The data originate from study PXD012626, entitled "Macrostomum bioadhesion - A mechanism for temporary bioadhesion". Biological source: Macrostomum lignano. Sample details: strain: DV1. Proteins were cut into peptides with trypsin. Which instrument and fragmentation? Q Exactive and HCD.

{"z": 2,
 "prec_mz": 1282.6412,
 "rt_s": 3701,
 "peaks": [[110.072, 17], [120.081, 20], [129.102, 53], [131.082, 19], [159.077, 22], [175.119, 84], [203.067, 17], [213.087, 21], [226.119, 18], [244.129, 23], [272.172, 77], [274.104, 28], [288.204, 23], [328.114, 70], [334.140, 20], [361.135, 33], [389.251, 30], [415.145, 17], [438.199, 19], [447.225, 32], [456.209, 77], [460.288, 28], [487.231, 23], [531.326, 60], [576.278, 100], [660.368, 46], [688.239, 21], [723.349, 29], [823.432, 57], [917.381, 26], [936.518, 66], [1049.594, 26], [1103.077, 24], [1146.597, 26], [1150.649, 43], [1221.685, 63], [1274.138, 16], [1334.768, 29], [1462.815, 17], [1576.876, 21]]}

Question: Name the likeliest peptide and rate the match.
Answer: SADSPDDKTANQLATILYEAATLR
Match probability: 99%

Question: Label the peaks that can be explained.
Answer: 131.082 (a2) | 159.077 (b2) | 175.119 (y1) | 203.067 (internal DS) | 213.087 (internal PD) | 244.129 (internal DK) | 274.104 (b3) | 288.204 (y2) | 328.114 (internal PDD) | 361.135 (b4) | 389.251 (y3) | 415.145 (internal DSPD) | 456.209 (internal PDDK) | 460.288 (y4) | 531.326 (y5) | 660.368 (y6) | 688.239 (b7) | 823.432 (y7) | 917.381 (b9) | 936.518 (y8) | 1049.594 (y9) | 1150.649 (y10) | 1221.685 (y11) | 1274.138 (p-NH3²⁺) | 1334.768 (y12) | 1462.815 (y13) | 1576.876 (y14)

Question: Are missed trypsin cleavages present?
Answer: 1 missed: after K8.

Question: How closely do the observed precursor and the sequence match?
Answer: m/z (calc) = 1282.6456; error = -3.4 ppm.